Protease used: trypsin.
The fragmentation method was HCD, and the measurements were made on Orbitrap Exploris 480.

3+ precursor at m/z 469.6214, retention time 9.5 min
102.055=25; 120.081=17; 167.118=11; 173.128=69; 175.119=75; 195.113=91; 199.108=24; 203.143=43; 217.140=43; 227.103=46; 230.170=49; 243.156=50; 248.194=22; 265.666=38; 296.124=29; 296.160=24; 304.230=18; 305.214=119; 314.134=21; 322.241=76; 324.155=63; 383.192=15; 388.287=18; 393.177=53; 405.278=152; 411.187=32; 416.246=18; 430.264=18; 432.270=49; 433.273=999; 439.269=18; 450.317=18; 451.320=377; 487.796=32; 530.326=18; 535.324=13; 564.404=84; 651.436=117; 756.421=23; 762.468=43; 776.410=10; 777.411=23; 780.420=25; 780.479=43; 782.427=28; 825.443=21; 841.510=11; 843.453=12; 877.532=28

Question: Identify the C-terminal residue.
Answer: Residue: lysine (K).

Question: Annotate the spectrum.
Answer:
451.320,y1 +K(+304.21)
564.404,y2 +L
651.436,y3 +S
780.479,y4 +E
877.532,y5 +P
439.269,y5++
487.796,y6++ +P
433.273,b1 +(+304.21)-Q
530.326,b2 +P
756.421,b4 +PE
843.453,b5 +S
762.468,y4-H2O
430.264,y5-H2O++
825.443,b5-H2O
405.278,a1
167.118,internal-PP-CO
195.113,internal-PP
199.108,internal-PE-CO
227.103,internal-PE
296.124,internal-PES-H2O
314.134,internal-PES
324.155,internal-PPE
411.187,internal-PPES
102.055,Imm-E
305.214,intact tag

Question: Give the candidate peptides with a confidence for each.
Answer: (+304.21)-QPPESLK(+304.21)
Confidence in the match: near certain

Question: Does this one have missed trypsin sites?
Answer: Zero missed sites.

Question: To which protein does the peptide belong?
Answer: NADH dehydrogenase [ubiquinone] iron-sulfur protein 3, mitochondrial (Ndufs3, Q9DCT2), residues 246 to 252.